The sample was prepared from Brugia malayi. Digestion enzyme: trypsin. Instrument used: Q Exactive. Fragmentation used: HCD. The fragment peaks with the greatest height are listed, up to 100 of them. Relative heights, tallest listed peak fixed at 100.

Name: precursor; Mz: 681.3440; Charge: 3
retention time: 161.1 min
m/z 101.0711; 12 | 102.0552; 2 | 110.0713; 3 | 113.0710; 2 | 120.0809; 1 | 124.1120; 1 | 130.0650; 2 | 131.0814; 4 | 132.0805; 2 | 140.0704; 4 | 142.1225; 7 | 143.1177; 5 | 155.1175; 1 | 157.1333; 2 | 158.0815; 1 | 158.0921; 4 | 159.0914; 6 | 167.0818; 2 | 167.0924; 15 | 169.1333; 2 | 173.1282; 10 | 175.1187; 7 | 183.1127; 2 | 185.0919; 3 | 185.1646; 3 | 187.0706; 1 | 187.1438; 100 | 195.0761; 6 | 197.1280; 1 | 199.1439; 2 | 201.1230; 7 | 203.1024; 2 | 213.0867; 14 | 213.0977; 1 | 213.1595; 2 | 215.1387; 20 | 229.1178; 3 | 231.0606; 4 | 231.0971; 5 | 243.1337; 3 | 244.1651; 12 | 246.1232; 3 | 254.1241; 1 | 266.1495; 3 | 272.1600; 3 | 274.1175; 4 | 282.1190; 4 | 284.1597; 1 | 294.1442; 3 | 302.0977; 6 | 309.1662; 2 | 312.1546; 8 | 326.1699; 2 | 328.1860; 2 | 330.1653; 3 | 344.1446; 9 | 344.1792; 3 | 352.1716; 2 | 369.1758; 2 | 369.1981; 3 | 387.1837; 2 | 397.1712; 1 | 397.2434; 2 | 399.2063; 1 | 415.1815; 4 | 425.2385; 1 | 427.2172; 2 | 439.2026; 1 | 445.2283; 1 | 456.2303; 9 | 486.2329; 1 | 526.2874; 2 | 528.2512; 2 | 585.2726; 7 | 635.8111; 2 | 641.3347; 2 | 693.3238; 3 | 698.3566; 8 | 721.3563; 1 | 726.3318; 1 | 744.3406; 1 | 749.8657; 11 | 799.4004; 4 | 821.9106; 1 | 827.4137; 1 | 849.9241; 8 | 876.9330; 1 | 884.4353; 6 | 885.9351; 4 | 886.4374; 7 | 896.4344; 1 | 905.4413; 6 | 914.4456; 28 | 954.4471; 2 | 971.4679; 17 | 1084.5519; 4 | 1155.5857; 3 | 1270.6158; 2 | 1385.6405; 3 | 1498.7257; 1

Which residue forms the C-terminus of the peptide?
Arginine, symbol R.

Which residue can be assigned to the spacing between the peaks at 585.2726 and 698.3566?
The residue matching the gap of 113.0840 is leucine or isoleucine (L/I), residue mass 113.0841.

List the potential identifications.
TIETVLDDAISWLESH[Carbamidomethyl]R - fairly high

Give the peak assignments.
a_2 = 187.1438, y_15^2 = 914.4456, b_2 = 215.1387, y_7 = 971.4679, internal-ET-H2O = 213.0867, y_12^2 = 749.8657, internal-TV-CO = 173.1282, y_3 = 456.2303, internal-LDD = 344.1446, y_14^2 = 849.9241, y_5 = 698.3566, internal-ETV-H2O = 312.1546, y_4 = 585.2726, y_1 = 175.1187, internal-TV = 201.1230, immonium W = 159.0914, y_15-H2O^2 = 905.4413, internal-DDA = 302.0977, y_6 = 884.4353, internal-ET = 231.0971, internal-DD = 231.0606, internal-SH[Carbamidomethyl] = 282.1190, internal-LDDA = 415.1815, y_13^2 = 799.4004, y_1-NH3 = 158.0921, y_8 = 1084.5519, internal-SW = 274.1175, y_11^2 = 693.3238, internal-AIS = 272.1600, internal-LD = 229.1178, internal-VL-CO = 185.1646, internal-ETV = 330.1653, y_2 = 369.1981, internal-IE = 243.1337, b_3 = 344.1792, immonium H = 110.0713, y_9 = 1155.5857, internal-SW-CO = 246.1232, y_11 = 1385.6405, internal-ET-CO = 203.1024, b_4-H2O = 427.2172, internal-TV-H2O = 183.1127, b_3-H2O = 326.1699, immonium E = 102.0552, y_10^2 = 635.8111, internal-VL = 213.1595, y_10 = 1270.6158, b_5-H2O = 526.2874, internal-DAIS = 387.1837, y_7-NH3 = 954.4471, internal-VLD = 328.1860, y_2-NH3 = 352.1716, y_3-NH3 = 439.2026, internal-SH[Carbamidomethyl]-CO = 254.1241, b_4 = 445.2283, y_12 = 1498.7257, b_2-H2O = 197.1280, internal-DA = 187.0706, y_7^2 = 486.2329

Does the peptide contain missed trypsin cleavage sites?
No site was missed.

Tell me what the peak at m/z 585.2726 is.
The m/z 585.2726 peak is y_4, meaning the last 4 residues (ESHR), charge 1+.